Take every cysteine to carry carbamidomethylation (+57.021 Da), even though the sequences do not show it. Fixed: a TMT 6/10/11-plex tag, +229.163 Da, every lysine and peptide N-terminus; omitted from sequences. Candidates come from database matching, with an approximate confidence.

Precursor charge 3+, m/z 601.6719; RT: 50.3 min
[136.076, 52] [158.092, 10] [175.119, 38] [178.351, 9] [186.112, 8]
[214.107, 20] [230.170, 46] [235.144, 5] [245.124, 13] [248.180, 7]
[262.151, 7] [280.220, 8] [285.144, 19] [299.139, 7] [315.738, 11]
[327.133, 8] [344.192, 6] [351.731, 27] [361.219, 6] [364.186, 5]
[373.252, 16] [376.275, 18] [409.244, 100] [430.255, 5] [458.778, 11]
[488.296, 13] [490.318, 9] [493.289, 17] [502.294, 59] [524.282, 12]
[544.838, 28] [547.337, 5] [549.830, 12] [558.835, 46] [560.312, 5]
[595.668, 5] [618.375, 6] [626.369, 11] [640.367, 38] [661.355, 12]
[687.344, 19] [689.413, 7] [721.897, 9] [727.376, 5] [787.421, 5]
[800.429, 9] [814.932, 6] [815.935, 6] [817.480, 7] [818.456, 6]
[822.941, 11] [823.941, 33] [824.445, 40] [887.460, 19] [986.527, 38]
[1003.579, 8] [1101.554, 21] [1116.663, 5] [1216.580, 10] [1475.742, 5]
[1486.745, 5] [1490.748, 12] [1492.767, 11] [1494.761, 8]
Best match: KDDVSIYYVSR
Confidence: near certain
Modified residues: only the fixed ones
Calculated monoisotopic mass: 1801.9980 Da
Mass error: -2.3 ppm
Intensity explained: 64%
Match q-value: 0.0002
From protein: Long-chain fatty acid transport protein 2 (SLC27A2, O14975)
Location: 174-184
Stretches of unproven order: none
Assignments:
175.12,y1
262.15,y2
361.22,y3
524.28,y4
687.34,y5
800.43,y6
887.46,y7
986.53,y8
1101.55,y9
1216.58,y10
351.73,b2^2+
817.48,b3
409.24,b3^2+
458.78,b4^2+
1003.58,b5
502.29,b5^2+
1116.66,b6
558.84,b6^2+
640.37,b7^2+
721.90,b8^2+
158.09,y1-NH3
245.12,y2-NH3
344.19,y3-NH3
493.29,b5-H2O^2+
549.83,b6-H2O^2+
595.67,p-H2O^3+
299.14,int. YY-CO
327.13,int. YY
364.19,int. SIY
136.08,immonium Y
230.17,intact tag

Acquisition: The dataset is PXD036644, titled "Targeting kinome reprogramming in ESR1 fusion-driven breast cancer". The study's record names Homo sapiens and Mus musculus. Recorded for this sample: material: patient-derived xenograft tumor; clinical group: ER-positive breast cancer; fraction: 05. Proteolytic enzyme: trypsin. These are HCD spectra acquired on LTQ Orbitrap.